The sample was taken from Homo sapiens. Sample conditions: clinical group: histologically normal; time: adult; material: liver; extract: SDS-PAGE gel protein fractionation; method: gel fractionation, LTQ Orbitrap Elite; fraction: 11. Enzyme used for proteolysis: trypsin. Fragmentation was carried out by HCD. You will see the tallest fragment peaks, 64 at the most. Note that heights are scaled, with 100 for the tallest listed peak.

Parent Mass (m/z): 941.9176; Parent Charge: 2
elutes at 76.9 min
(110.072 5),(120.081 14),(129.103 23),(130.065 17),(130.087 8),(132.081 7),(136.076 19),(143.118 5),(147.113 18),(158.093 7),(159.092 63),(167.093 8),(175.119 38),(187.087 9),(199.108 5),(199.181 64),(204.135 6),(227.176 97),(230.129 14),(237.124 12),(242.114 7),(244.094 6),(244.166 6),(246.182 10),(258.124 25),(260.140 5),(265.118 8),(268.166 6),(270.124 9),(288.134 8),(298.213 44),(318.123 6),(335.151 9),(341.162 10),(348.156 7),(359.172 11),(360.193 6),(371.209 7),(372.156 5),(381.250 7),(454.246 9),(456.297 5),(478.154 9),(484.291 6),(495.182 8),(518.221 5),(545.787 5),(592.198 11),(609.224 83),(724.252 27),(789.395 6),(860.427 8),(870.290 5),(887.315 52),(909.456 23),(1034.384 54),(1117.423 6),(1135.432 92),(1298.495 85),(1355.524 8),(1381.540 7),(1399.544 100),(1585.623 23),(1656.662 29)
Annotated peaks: 175.12 -> y1; 335.15 -> y2; 495.18 -> y3; 609.22 -> y4; 724.25 -> y5; 887.32 -> y6; 1034.38 -> y7; 1135.43 -> y8; 1298.50 -> y9; 1399.54 -> y10; 1585.62 -> y11; 1656.66 -> y12; 227.18 -> b2; 298.21 -> b3; 484.29 -> b4; 158.09 -> y1-NH3; 318.12 -> y2-NH3; 478.15 -> y3-NH3; 592.20 -> y4-NH3; 870.29 -> y6-NH3; 1117.42 -> y8-H2O; 1381.54 -> y10-H2O; 199.18 -> a2; 456.30 -> a4; 230.13 -> AW-CO internal; 237.12 -> TY-CO internal; 258.12 -> AW internal; 260.14 -> WT-CO internal; 265.12 -> TY internal; 270.12 -> WT-H2O internal; 288.13 -> WT internal; 341.16 -> AWT-H2O internal; 359.17 -> AWT internal; 371.21 -> LAW internal; 120.08 -> imm. F; 136.08 -> imm. Y; 159.09 -> imm. W
Ranked matches:
  ILAWTYTFYDNC[Carbamidomethyl]C[Carbamidomethyl]R (0.99)
Modified residues: carbamidomethylation on C12 and carbamidomethylation on C13
Elemental formula: C85H119N21O24S2
Monoisotopic mass: 1881.8178 Da
Precursor mass error: +1.5 ppm
Intensity explained: 82%
Neutral mass: 1881.821 Da
Order not fixed by the main ion series: none